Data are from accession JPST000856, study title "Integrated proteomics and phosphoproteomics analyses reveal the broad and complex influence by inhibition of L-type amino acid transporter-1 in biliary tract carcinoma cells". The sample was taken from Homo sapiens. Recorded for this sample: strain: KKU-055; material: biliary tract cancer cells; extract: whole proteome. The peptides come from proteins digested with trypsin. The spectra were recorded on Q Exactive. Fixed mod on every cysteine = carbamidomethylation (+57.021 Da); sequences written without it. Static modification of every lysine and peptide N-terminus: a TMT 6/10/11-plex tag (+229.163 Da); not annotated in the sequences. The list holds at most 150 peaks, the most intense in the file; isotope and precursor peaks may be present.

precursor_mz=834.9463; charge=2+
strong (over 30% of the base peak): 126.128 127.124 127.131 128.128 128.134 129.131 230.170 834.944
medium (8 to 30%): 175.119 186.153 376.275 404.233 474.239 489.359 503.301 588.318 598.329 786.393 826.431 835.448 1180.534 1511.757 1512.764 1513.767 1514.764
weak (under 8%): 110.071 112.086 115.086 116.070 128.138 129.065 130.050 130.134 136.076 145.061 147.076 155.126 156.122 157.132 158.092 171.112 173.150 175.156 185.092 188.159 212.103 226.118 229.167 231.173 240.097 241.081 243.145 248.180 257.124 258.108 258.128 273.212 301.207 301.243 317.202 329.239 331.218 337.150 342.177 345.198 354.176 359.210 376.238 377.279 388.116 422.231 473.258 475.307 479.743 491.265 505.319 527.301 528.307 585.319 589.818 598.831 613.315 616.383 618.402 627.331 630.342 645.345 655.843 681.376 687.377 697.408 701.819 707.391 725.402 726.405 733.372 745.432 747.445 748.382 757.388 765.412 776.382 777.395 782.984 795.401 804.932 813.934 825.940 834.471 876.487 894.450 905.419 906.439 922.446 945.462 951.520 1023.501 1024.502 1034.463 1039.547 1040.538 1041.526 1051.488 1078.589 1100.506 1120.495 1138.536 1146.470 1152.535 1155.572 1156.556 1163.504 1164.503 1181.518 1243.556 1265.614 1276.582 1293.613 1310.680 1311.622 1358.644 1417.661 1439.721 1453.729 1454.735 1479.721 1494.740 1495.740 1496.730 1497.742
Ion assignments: 376.28 y1+ +K; 489.36 y2+ +I; 618.40 y3+ +E; 747.45 y4+ +E; 876.49 y5+ +E; 1039.55 y6+ +Y; 598.33 y7++ +R; 1310.68 y8+ +D; 655.84 y8++; 359.21 b1+ +E; 474.24 b2+ +D; 630.34 b3+ +R; 922.45 b5+ +YE; 1051.49 b6+ +E; 1180.53 b7+ +E; 1293.61 b8+ +I; 589.82 y7-NH3++; 613.32 b3-NH3+; 776.38 b4-NH3+; 905.42 b5-NH3+; 1034.46 b6-NH3+; 1163.50 b7-NH3+; 1276.58 b8-NH3+; 331.22 a1+; 894.45 a5+; 1152.54 a7+; 1265.61 a8+; 825.94 precursor-H2O++; 826.43 precursor-NH3++; 834.94 precursor++; 112.09 imm. R-NH3; 136.08 imm. Y; 230.17 cleaved tag; 126.13 reporter; 127.12 reporter; 127.13 reporter; 128.13 reporter; 128.13 reporter; 128.14 reporter; 129.13 reporter; 130.13 reporter; 231.17 cleaved tag M+1; 377.28 y1+ M+1; 598.83 y7++ M+1; 835.45 precursor++ M+1; 1164.50 b7-NH3+ M+1
Hits:
- EDRYEEEIK (99%)
Matched intensity: 66% | Bonds covered: 8 of 8 | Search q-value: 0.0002 | Measured neutral mass: 1667.878 Da | Residues the ladder does not order: none